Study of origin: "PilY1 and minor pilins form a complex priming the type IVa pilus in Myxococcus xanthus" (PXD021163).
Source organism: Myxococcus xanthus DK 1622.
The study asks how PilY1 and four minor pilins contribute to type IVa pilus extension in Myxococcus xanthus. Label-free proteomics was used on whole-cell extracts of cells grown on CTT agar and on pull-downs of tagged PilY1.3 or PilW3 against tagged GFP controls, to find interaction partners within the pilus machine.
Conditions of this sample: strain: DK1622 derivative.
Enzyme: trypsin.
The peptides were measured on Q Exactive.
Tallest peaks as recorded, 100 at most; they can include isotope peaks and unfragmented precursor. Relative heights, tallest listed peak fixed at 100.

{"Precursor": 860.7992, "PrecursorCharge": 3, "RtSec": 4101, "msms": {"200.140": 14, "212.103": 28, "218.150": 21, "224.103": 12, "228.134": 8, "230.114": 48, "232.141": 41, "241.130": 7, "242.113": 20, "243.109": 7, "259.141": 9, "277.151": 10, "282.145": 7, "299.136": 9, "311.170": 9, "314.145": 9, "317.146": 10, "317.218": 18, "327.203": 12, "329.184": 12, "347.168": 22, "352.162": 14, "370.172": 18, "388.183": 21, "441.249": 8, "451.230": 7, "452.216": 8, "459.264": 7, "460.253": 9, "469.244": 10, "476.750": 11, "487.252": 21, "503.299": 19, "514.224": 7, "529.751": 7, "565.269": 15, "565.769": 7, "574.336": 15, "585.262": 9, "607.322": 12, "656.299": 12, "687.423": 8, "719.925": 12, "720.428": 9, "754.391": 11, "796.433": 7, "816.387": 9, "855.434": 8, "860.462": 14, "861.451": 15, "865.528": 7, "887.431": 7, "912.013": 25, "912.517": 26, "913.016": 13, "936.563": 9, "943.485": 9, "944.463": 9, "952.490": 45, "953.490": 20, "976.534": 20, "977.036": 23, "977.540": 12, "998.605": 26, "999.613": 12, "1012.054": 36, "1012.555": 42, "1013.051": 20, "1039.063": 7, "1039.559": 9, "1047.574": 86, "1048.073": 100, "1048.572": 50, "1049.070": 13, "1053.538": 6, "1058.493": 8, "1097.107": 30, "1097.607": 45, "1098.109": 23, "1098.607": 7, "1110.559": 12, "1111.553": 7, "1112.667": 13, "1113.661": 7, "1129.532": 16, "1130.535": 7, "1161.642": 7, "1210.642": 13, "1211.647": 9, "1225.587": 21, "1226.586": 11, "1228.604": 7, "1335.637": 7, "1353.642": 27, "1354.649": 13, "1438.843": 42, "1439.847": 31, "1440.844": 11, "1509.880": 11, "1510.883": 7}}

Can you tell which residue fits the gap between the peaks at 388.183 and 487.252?
The gap amounts to 99.069; the matching residue is valine (V) at residue mass 99.068.

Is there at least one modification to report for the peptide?
The answer is no.

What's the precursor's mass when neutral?
Subtract 1.00728 from the m/z and multiply the result by 3: 2579.376 Da.

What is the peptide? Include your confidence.
ASTQVAAEGQQAPTKNPTLLAWVAK
Chance of being right: 99%

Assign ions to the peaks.
200.14 -> y2-H2O, 218.15 -> y2, 242.11 -> b3-H2O, 299.14 -> STQ-H2O internal, 311.17 -> TQV-H2O internal, 314.15 -> GQQ internal, 317.15 -> STQ internal, 317.22 -> y3, 327.20 -> PTK internal, 329.18 -> TQV internal, 370.17 -> b4-H2O, 388.18 -> b4, 441.25 -> PTKN internal, 469.24 -> b5-H2O, 487.25 -> b5, 503.30 -> y4, 574.34 -> y5, 687.42 -> y6, 719.93 -> y13++, 720.43 -> y13++ M+1, 912.01 -> y17++, 912.52 -> y17++ M+1, 913.02 -> y17++ M+2, 976.53 -> y18++, 977.04 -> y18++ M+1, 977.54 -> y18++ M+2, 998.61 -> y9, 999.61 -> y9 M+1, 1012.05 -> y19++, 1012.56 -> y19++ M+1, 1013.05 -> y19++ M+2, 1039.06 -> y20-NH3++, 1039.56 -> y20-NH3++ M+1, 1047.57 -> y20++, 1048.07 -> y20++ M+1, 1048.57 -> y20++ M+2, 1049.07 -> y20++ M+3, 1097.11 -> y21++, 1097.61 -> y21++ M+1, 1098.11 -> y21++ M+2, 1098.61 -> y21++ M+3, 1438.84 -> y13, 1439.85 -> y13 M+1, 1440.84 -> y13 M+2, 1509.88 -> y14, 1510.88 -> y14 M+1

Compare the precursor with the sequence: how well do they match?
Using the theoretical m/z of 860.7975, one obtains an error of +1.9 ppm.

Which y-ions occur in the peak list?
y2, y3, y4, y5, y6, y9, y13, y14, y17, y18, y19, y20 and y21.

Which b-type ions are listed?
b4 and b5.

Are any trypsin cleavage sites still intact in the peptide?
The count is 1, after K15.